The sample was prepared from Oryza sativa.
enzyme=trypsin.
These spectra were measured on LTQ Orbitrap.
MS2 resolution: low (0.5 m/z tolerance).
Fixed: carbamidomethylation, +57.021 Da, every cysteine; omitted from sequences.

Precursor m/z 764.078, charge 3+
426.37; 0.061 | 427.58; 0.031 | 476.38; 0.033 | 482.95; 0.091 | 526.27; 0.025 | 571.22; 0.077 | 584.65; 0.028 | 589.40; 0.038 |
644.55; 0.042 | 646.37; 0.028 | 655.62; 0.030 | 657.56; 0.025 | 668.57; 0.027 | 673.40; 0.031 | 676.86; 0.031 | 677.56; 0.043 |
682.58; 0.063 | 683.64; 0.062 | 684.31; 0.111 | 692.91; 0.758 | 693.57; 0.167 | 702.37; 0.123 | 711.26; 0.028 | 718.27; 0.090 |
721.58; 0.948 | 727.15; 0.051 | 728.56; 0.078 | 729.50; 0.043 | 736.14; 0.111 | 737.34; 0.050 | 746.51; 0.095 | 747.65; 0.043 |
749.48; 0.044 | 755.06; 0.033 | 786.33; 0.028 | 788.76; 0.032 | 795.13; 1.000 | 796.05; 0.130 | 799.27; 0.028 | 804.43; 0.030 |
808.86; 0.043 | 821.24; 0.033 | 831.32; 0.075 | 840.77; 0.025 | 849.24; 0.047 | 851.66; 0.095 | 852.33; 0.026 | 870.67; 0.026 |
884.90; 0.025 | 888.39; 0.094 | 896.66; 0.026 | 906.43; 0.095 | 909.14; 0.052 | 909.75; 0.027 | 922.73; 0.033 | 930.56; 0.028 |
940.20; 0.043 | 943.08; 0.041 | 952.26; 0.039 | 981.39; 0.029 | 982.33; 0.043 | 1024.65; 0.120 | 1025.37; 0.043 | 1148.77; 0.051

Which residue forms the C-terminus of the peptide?
R, that is, arginine.

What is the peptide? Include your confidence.
ELSGSDIFGPPPEIPARPLAAR (prob. 99%)

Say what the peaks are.
795.13: y15^2 | 721.58: y14^2 | 692.91: y13^2 | 702.37: b7 | 1024.65: y20^2 | 684.31: b7-H2O or y13-H2O^2 | 906.43: b9 | 851.66: y8 or y16^2 | 888.39: b9-H2O | 482.95: y9^2 | 909.14: y17^2 | 644.55: y12^2 | 589.40: b6

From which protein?
DUF4057 domain-containing protein (OsJ_15020, B9FFH6), residues 131 to 152 (other genes whose proteins hold it: 3).

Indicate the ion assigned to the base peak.
It is y15^2 at m/z 795.13: the last 15 residues (FGPPPEIPARPLAAR), charge 2+.

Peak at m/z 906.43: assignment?
For m/z 906.43, the assignment is b9: the first 9 residues (ELSGSDIFG), charge 1+.

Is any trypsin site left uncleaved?
Missed cleavages: none.